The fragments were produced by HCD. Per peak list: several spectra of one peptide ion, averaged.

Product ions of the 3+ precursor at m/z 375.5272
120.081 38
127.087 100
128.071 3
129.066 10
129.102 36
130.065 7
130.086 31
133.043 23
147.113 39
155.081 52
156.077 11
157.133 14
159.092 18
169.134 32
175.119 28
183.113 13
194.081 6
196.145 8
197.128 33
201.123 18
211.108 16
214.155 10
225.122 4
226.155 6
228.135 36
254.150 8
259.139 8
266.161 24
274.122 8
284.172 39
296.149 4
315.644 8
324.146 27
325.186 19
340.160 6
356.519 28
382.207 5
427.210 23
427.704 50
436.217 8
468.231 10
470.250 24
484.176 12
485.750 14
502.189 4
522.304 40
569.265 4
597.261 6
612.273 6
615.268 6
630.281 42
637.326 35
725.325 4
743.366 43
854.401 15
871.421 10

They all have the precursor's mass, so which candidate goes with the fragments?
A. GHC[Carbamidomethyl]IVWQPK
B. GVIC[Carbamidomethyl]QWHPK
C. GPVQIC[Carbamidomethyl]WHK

The answer is C. Matched b and y ion counts: 1 for A, 1 for B and 12 for C.

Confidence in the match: 0.99
Identified fragments:
mz,ion
127.087,a2
129.102,y1-H2O
130.086,y1-NH3
133.043,imm(C(cam))
147.113,y1
155.081,b2
159.092,imm(W)
169.134,int PV-CO
197.128,int PV
226.155,a3
228.135,int VQ
254.150,b3
266.161,y2-H2O
274.122,int IC[Carbamidomethyl]
284.172,y2
296.149,int WH-CO
315.644,y4²⁺
324.146,int WH
325.186,int PVQ
356.519,y8³⁺
382.207,b4
427.704,y6-NH3²⁺
436.217,y6²⁺
470.250,y3
484.176,int C[Carbamidomethyl]WH
485.750,y7²⁺
597.261,int IC[Carbamidomethyl]WH
612.273,y4-H2O
630.281,y4
743.366,y5
854.401,y6-NH3
871.421,y6